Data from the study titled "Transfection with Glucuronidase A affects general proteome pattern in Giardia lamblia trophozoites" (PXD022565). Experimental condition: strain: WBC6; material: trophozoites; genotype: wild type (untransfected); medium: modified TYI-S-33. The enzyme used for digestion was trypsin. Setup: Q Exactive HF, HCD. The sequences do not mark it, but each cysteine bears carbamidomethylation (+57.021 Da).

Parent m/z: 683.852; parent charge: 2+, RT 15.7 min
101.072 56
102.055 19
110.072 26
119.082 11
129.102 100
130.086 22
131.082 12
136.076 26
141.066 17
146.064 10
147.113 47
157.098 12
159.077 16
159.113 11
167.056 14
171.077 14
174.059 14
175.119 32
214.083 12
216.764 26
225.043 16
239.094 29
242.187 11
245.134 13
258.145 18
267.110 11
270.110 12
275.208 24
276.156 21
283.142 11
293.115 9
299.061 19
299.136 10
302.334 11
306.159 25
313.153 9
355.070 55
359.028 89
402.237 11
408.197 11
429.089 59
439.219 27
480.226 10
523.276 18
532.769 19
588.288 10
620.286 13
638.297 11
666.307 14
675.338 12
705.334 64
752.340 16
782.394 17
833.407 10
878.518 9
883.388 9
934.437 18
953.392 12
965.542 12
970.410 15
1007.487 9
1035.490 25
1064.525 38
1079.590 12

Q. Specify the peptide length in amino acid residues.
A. Length: 12 residues.

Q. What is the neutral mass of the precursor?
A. 1365.689 Da, from (m/z − 1.00728) × 2.

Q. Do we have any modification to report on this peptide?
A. No modification to report.

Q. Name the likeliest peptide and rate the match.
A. GTENSNVNYIKK (confidence 99%)

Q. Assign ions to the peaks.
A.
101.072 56 unknown
102.055 19 Imm-E
110.072 26 unknown
119.082 11 unknown
129.102 100 y1-18
130.086 22 y1-17
131.082 12 a2
136.076 26 Imm-Y
141.066 17 b2-18
146.064 10 unknown
147.113 47 y1
157.098 12 unknown
159.077 16 b2
159.113 11 unknown
167.056 14 unknown
171.077 14 unknown
174.059 14 unknown
175.119 32 unknown
214.083 12 unknown
216.764 26 unknown
225.043 16 unknown
239.094 29 unknown
242.187 11 unknown
245.134 13 unknown
258.145 18 unknown
267.110 11 unknown
270.110 12 b3-18
275.208 24 y2
276.156 21 unknown
283.142 11 unknown
293.115 9 unknown
299.061 19 unknown
299.136 10 unknown
302.334 11 unknown
306.159 25 unknown
313.153 9 unknown
355.070 55 unknown
359.028 89 unknown
402.237 11 unknown
408.197 11 unknown
429.089 59 unknown
439.219 27 unknown
480.226 10 unknown
523.276 18 unknown
532.769 19 unknown
588.288 10 unknown
620.286 13 unknown
638.297 11 unknown
666.307 14 unknown
675.338 12 precursor-17(2+)
705.334 64 unknown
752.340 16 unknown
782.394 17 unknown
833.407 10 unknown
878.518 9 y7
883.388 9 unknown
934.437 18 unknown
953.392 12 unknown
965.542 12 y8
970.410 15 unknown
1007.487 9 unknown
1035.490 25 unknown
1064.525 38 unknown
1079.590 12 y9

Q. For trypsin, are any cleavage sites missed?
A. Uncut after K11; total 1.

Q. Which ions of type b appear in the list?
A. b2.

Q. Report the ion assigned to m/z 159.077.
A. It is b2 at m/z 159.077: the first 2 residues (GT), charge 1+.